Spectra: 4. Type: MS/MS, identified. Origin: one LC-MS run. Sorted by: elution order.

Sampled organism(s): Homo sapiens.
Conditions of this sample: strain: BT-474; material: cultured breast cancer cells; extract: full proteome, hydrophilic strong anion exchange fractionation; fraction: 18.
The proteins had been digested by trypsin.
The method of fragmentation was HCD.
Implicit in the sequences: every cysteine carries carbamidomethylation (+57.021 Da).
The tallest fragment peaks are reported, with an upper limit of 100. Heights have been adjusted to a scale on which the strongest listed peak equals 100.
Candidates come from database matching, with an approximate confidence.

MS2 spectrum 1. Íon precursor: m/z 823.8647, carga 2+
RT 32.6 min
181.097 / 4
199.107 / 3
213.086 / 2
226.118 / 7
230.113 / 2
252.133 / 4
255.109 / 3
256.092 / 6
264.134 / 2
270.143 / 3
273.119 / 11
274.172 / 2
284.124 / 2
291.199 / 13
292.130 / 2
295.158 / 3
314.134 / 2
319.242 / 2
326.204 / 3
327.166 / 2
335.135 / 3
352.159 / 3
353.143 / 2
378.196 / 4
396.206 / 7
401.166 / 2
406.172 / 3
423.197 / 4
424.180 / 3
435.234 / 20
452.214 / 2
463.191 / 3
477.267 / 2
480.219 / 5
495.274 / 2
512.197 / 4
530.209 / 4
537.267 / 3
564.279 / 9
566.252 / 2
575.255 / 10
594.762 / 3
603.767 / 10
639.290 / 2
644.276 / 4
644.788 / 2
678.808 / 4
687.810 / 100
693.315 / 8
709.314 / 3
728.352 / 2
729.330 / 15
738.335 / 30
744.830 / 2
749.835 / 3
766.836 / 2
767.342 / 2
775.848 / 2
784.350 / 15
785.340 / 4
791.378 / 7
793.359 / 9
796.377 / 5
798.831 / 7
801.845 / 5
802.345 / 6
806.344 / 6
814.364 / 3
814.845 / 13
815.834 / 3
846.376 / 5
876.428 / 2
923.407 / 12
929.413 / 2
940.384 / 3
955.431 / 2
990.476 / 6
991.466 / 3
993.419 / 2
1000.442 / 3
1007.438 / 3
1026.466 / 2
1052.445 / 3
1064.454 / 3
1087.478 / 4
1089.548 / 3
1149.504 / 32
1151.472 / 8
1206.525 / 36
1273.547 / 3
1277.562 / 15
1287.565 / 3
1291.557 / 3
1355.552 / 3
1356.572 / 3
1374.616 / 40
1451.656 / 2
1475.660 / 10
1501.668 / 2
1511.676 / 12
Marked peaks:
435.234  y3
564.279  y4
693.315  y5
923.407  y7
1052.445  y8
1149.504  y9
575.255  y9++
1206.525  y10
603.767  y10++
1277.562  y11
639.290  y11++
1374.616  y12
687.810  y12++
1475.660  y13
738.335  y13++
273.119  b2
566.252  y9-H2O++
594.762  y10-H2O++
678.808  y12-H2O++
729.330  y13-H2O++
255.109  b2-H2O
256.092  b2-NH3
352.159  b3-H2O
353.143  b3-NH3
423.197  b4-H2O
424.180  b4-NH3
480.219  b5-H2O
181.097  int(TP-H2O)
199.107  int(TP)
226.118  int(PAG)
252.133  int(TPA-H2O)
270.143  int(TPA)
284.124  int(GPE)
327.166  int(TPAG)
452.214  int(PAGPE)
What it could be:
#1 (carb)-QTPAGPETEEEPYR (confident)

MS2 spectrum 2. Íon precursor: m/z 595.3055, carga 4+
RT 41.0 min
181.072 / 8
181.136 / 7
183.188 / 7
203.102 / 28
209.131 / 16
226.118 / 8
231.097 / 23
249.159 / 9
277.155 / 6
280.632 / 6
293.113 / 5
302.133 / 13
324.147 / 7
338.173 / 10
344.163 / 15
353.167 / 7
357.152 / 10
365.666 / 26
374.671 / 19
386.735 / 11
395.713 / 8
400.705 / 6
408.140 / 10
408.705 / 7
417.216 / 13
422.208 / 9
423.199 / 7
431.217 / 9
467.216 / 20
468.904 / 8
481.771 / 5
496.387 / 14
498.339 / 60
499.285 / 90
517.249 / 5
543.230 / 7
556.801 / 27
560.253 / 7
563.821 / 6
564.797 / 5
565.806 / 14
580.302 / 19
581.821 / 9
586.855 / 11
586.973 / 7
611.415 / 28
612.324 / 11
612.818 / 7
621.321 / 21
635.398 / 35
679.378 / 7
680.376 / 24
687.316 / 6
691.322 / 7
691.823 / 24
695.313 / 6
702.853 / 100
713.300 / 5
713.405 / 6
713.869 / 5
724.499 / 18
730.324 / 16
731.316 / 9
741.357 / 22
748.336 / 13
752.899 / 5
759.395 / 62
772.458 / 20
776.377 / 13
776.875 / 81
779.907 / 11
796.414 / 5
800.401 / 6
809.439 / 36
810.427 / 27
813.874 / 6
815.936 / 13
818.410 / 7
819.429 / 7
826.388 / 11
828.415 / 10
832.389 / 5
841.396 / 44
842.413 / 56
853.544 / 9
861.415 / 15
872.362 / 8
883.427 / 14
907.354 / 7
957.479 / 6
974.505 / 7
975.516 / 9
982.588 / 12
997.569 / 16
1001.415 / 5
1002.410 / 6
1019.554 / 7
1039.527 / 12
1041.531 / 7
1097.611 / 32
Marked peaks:
498.339  y4
635.398  y5
772.458  y6
386.735  y6++
997.569  y8
499.285  y8++
556.801  y9++
621.321  y10++
702.853  y11++
468.904  y11+++
759.395  y12++
815.936  y13++
181.072  b1
423.199  b3
560.253  b4
280.632  b4++
324.147  b5++
748.336  b6
374.671  b6++
861.415  b7
431.217  b7++
974.505  b8
691.322  b11++
730.324  b6-H2O
365.666  b6-H2O++
422.208  b7-H2O++
226.118  int(PQ)
249.159  int(IY-CO)
277.155  int(IY)
293.113  int(YE)
408.140  int(YED)
975.516  b8 M+1
What it could be:
#1 (carb)-HLEHSTIIYEDPQHHPLLR (confident)

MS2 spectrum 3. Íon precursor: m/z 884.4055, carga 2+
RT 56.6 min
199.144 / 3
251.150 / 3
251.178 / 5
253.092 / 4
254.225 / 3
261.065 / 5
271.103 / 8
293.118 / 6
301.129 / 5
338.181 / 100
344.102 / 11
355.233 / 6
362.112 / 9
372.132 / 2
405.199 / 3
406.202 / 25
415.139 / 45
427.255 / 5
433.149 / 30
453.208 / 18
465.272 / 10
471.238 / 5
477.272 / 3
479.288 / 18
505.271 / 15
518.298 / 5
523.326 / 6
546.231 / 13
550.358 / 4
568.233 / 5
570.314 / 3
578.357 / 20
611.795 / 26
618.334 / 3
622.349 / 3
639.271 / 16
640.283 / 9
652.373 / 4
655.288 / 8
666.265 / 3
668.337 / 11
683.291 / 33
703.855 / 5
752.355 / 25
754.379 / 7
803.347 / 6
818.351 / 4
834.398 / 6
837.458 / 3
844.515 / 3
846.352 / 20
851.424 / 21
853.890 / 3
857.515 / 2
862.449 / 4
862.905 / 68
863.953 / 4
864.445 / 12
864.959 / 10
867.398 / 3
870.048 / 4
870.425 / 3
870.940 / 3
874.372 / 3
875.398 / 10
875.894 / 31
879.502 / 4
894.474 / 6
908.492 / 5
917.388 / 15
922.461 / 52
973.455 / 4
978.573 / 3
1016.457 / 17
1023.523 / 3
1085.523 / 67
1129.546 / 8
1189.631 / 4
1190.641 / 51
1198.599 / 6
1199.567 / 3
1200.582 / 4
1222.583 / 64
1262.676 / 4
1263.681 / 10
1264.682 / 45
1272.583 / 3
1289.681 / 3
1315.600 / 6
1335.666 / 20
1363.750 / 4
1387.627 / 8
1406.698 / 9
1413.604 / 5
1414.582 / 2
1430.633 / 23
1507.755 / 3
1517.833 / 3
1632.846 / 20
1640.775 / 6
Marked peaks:
338.181  y2
453.208  y3
568.233  y4
639.271  y5
752.355  y6
851.424  y7
922.461  y8
1085.523  y9
1222.583  y10
611.795  y10++
1335.666  y11
668.337  y11++
1406.698  y12
703.855  y12++
1507.755  y13
754.379  y13++
834.398  y14++
261.065  b2
362.112  b3
433.149  b4
546.231  b5
683.291  b6
846.352  b7
917.388  b8
1016.457  b9
1129.546  b10
1200.582  b11
1315.600  b12
1430.633  b13
344.102  b3-H2O
415.139  b4-H2O
875.398  p-H2O++
875.894  p-NH3++
251.150  int(LH)
301.129  int(HY)
355.233  int(AVLA)
What it could be:
#1 (carb)-GCTALHYAVLADDYR (confident)

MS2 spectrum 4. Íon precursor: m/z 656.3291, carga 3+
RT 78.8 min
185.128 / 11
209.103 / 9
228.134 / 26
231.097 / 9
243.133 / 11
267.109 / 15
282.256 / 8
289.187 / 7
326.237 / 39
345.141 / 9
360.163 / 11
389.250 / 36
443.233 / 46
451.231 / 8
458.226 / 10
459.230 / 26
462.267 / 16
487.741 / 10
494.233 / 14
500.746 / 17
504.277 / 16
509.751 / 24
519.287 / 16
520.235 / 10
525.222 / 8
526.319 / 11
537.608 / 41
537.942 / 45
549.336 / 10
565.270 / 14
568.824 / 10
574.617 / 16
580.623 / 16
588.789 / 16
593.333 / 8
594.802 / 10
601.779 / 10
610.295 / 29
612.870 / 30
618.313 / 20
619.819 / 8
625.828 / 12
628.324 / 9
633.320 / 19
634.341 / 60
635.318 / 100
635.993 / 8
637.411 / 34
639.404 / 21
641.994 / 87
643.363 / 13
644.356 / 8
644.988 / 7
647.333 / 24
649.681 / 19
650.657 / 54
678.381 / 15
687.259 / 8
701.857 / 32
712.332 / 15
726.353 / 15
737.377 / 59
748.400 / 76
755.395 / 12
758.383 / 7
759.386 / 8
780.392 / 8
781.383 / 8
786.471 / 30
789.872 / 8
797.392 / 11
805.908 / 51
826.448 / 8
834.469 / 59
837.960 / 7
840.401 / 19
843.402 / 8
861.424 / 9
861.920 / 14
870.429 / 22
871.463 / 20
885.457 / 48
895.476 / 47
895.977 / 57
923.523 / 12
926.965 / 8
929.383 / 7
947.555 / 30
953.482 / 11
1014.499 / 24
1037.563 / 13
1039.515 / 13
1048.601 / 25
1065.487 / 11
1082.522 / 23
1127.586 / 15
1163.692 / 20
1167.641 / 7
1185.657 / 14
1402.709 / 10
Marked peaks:
389.250  y3
504.277  y4
635.318  y5
748.400  y6
885.457  y7
443.233  y7++
1014.499  y8
1127.586  y9
628.324  y10++
1402.709  y11
701.857  y11++
737.377  y12++
805.908  y13++
537.608  y13+++
870.429  y14++
580.623  y14+++
926.965  y15++
618.313  y15+++
228.134  b2
494.233  b4
565.270  b5
712.332  b6
840.401  b7
953.482  b8
1082.522  b9
610.295  b10++
789.872  b13++
619.819  y10-NH3++
797.392  y13-NH3++
861.424  y14-H2O++
861.920  y14-NH3++
1065.487  b9-NH3
601.779  b10-NH3++
650.657  p-NH3+++
451.231  int(LEHA)
537.942  y13+++ M+1
What it could be:
#1 (carb)-ALEHAFQLEHIMDLTR (confident)